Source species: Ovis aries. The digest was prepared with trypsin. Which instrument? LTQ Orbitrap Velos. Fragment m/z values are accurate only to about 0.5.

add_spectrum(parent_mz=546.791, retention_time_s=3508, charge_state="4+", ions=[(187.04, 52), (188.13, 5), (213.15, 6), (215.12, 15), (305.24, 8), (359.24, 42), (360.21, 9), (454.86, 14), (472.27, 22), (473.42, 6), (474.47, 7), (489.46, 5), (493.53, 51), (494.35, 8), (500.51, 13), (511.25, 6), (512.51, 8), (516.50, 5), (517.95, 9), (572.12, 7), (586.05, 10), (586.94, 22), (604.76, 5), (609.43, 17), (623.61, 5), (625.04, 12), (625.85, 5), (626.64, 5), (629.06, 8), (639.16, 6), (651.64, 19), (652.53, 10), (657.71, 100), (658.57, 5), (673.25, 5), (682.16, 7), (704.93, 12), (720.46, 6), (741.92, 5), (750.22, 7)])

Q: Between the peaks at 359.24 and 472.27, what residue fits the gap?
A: For a gap of 113.03, the match is leucine or isoleucine (L/I), with residue mass 113.08.

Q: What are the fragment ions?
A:
ion	m/z
y3	359.24
y4	472.27
y5	609.43
y5^2	305.24
y8^2	454.86
y9^2	512.51
y15^3	586.94
y16^3	625.04
y17^3	657.71
b2	215.12
a2	187.04
y3+i	360.21
y4+i	473.42

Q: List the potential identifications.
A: DVPDHKELNLDVSIHLPSR - 99%